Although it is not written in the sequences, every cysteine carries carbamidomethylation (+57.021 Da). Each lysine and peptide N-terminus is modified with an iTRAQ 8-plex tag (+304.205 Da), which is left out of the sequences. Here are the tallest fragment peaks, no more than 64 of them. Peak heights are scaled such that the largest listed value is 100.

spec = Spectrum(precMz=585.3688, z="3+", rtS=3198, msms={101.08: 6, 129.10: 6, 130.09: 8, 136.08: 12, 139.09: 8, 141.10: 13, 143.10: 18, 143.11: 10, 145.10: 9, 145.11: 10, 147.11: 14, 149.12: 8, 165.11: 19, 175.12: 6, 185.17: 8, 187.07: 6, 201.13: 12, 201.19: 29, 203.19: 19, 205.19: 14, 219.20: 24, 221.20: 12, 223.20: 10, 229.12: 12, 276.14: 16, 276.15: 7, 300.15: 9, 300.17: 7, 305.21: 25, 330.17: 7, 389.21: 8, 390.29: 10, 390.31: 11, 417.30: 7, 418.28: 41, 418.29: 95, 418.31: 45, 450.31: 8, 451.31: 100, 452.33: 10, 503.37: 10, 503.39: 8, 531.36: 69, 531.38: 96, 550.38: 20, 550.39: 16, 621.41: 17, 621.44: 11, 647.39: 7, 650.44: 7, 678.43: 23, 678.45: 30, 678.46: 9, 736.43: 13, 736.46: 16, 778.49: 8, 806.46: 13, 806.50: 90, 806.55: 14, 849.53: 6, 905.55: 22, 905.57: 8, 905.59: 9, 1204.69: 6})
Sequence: LIFQVLDAVK
Posterior probability: 0.99
Formula: C69[13C]14H140N18[15N]2O20; Calculated monoisotopic mass: 1753.0963 Da; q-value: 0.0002
Interpreted peaks:
y1 +K	451.31
y2 +V	550.38
y3 +A	621.41
y4 +D	736.46
y5 +L	849.53
b1 +L	418.29
b2 +I	531.38
b3 +F	678.45
b4 +Q	806.50
b5 +V	905.57
a1	390.31
a2	503.39
internal-LDA	300.15
cleaved tag	305.21

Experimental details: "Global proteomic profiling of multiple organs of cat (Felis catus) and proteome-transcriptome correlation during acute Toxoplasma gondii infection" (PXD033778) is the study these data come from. The analysed material came from Felis catus. Recorded for this sample: time: 7 days post-infection. Digested with trypsin. What were the spectra measured on? TripleTOF 5600.